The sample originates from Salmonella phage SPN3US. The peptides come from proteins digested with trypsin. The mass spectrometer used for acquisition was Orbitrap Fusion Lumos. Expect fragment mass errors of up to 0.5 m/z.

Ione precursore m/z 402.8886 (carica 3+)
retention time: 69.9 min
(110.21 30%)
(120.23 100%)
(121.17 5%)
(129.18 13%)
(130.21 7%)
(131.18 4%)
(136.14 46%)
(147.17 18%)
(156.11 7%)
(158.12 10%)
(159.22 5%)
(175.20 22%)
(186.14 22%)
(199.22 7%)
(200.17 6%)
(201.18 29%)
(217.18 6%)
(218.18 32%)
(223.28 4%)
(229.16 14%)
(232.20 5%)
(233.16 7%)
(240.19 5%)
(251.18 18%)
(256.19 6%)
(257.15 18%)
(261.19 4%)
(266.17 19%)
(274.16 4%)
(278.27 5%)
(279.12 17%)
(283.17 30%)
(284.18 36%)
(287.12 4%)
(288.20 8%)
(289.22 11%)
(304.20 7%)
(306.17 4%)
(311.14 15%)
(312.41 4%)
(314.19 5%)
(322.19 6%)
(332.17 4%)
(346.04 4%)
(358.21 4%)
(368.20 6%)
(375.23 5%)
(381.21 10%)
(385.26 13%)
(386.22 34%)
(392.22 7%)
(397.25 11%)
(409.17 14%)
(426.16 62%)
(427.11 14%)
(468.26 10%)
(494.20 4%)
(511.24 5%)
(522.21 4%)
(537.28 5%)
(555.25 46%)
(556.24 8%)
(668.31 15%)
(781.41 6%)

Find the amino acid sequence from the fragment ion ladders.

Precursor neutral mass is 1205.644 Da (m/z 402.8886, charge state 3+).

Starting from water plus a proton (19.018), the y series reads from the C-terminus:
y1 147.17: +128.15 = K/Q
y2 284.18: +137.01 = H
y3 397.25: +113.07 = L/I
y4 468.26: +71.01 = A
y5 555.25: +86.99 = S
y6 668.31: +113.06 = L/I
y7 781.41: +113.10 = L/I
From: last y ion; to: whole peptide (MH+); difference: 425.24 = residues left unassigned

The b-ion series, read from the N-terminus, with a start of 1.007 (one proton):
b2 311.14: +310.13 = tentatively F + Y, or M(+15.99) + Y, order unknown
b3 426.16: +115.02 = D

What the steps support is <310.13>DLLSALH(K/Q); they leave the rest open. Read L as L or I.

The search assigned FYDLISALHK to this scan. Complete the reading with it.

The gap of 310.13 is FY, calculated 310.132.
Its calculated mass is 1205.644 Da, and the precursor gives 1205.644.

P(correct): 0.99
Interpreted peaks: 110.21 -> imm. H, 120.23 -> imm. F, 129.18 -> y1-H2O, 136.14 -> imm. Y, 147.17 -> y1, 186.14 -> y5 3+, 266.17 -> y2-H2O, 278.27 -> y5 2+, 283.17 -> a2, 284.18 -> y2, 311.14 -> b2, 397.25 -> y3, 426.16 -> b3, 427.11 -> b3 isotope, 468.26 -> y4, 511.24 -> a4, 537.28 -> y5-H2O, 555.25 -> y5, 556.24 -> y5 isotope, 668.31 -> y6, 781.41 -> y7